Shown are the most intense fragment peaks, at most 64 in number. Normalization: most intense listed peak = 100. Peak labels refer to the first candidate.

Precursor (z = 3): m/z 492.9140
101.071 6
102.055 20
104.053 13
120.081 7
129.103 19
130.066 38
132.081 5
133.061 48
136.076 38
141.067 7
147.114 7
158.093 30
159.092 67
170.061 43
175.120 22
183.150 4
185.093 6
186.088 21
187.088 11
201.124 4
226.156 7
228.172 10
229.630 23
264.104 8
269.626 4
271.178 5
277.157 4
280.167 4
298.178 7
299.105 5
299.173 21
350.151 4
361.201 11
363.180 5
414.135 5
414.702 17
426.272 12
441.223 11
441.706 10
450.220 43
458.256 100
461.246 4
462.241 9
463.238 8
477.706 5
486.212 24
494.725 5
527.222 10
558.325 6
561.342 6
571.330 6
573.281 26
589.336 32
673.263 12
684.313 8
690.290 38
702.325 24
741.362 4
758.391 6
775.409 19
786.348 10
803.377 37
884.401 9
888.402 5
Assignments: 458.256: y3 | 159.092: imm(W) | 450.220: y10+++ | 136.076: imm(Y) | 589.336: b5 | 158.093: y1-NH3 | 573.281: y4 | 702.325: y5 | 229.630: y3++ | 175.120: y1 | 102.055: imm(E) | 426.272: b4 | 361.201: y2 | 441.223: y3-NH3 | 463.238: int(IYW) | 684.313: y5-H2O | 226.156: b2 | 298.178: int(PSI) | 185.093: int(PS) | 758.391: b6-NH3 | 571.330: b5-H2O | 561.342: a5 | 888.402: y6 | 280.167: int(PSI-H2O) | 277.157: int(IY) | 201.124: int(SI) | 350.151: int(YW)
Rank 1: KPSIYWEDPWR (very high, 99%)
Elemental formula: C71H97N17O18 | Theoretical neutral mass: 1475.7197 Da | Error: +0.3 ppm | Bonds covered: 9 of 10 | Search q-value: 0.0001 | Protein: Large ribosomal subunit protein mL67 (MHR1, Q06630) | Taxon: Saccharomyces cerevisiae | Observed mass: 1475.720 Da | Stretches of unproven order: S3-I4

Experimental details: The biological material was derived from Saccharomyces cerevisiae. Sample details: material: mitochondria; method: Orbitrap Exploris 480, DDA positive mode. The peptides result from digestion with trypsin.